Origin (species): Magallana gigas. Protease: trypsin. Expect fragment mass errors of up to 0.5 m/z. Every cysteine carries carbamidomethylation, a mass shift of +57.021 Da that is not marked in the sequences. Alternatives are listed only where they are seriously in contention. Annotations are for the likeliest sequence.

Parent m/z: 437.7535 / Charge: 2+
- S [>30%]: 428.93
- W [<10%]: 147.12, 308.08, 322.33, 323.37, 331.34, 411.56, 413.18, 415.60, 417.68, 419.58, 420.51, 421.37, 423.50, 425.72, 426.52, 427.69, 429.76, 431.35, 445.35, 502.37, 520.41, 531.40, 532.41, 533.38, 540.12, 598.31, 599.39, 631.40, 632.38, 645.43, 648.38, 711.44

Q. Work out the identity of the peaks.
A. 532.41 [y5] | 598.31 [b6-NH3] | 711.44 [b7-NH3] | 428.93 [parent-H2O^2] | 533.38 [y5 M+1] | 599.39 [b6-NH3 M+1]

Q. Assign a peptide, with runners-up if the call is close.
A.
1. QTLSNALK: 99%